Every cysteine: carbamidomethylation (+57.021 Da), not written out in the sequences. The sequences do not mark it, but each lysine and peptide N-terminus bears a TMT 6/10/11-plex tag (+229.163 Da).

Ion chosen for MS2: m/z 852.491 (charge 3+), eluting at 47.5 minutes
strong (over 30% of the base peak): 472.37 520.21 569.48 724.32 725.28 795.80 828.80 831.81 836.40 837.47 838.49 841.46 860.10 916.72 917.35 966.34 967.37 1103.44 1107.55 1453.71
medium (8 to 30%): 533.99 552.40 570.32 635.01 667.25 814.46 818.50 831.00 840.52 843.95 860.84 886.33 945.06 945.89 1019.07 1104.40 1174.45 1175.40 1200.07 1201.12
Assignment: IAAICAGPTALLAHEIGFGSK - high
Modifications: only the fixed ones
Molecular formula: C110[13C]8H193N27[15N]2O31S
Theoretical neutral mass: 2554.4347 Da
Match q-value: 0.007
Source protein: Parkinson disease protein 7 (PARK7, Q99497)
Location: 102-122
Peptide ends: one end was not made by the enzyme
Order not fixed by the main ion series: A2-G7, P8-L11, G19-K21
Fragment annotation:
  520.21 y3
  552.40 y8^2+
  569.48 b10-H2O^2+
  635.01 b11^2+
  667.25 y4
  724.32 y5
  795.80 b14^2+
  837.47 y6
  838.49 y6 isotope
  860.10 b15^2+
  886.33 b7
  916.72 b16^2+
  945.06 b17^2+
  966.34 y7
  1103.44 y8
  1104.40 y8 isotope
  1107.55 y20^2+
  1174.45 y9
  1175.40 y9 isotope

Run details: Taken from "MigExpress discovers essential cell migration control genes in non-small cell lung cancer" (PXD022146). The analysed material came from Homo sapiens. Sample conditions: material: cultured cells (cell lysate); medium: RPMI with 10% FBS. The protein sample was treated with trypsin for digestion. Instrument and fragmentation method: Orbitrap Fusion Lumos, CID. Expect fragment mass errors of up to 0.5 m/z.